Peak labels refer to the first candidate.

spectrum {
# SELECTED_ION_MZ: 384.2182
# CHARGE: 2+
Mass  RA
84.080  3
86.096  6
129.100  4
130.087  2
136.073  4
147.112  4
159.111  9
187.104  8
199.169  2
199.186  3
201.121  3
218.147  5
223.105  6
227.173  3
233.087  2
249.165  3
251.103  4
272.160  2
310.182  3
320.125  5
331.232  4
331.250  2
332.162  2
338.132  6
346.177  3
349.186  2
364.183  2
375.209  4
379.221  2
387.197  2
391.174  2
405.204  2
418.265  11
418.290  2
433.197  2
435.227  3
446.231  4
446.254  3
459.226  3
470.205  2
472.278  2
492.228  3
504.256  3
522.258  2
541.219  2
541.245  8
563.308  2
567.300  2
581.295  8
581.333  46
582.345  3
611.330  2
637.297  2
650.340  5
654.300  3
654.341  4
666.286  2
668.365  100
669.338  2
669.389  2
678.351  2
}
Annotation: 147.11 -> y1+ +K, 218.15 -> y2+ +A, 331.23 -> y3+ +L, 418.27 -> y4+ +S, 581.33 -> y5+ +Y, 668.37 -> y6+ +S, 187.10 -> b2+ +VS, 129.10 -> y1-H2O+, 130.09 -> y1-NH3+, 201.12 -> y2-NH3+, 563.31 -> y5-H2O+, 650.34 -> y6-H2O+, 332.16 -> b3-H2O+, 159.11 -> a2+, 375.21 -> parent-H2O++, 223.11 -> int SY-CO, 251.10 -> int SY, 272.16 -> int SLA, 320.13 -> int SYS-H2O, 338.13 -> int SYS, 364.18 -> int YSL, 84.08 -> immonium K-NH3, 86.10 -> immonium L/I, 136.07 -> immonium Y
Putative peptide: VSYSLAK 0.99
Modifications: none
Matched intensity: 71%
Bond coverage: 6 of 6
Species: Homo sapiens
Order taken from the database: none

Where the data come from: The sample derives from Homo sapiens. Proteolytic enzyme: trypsin. MS used: TripleTOF 5600.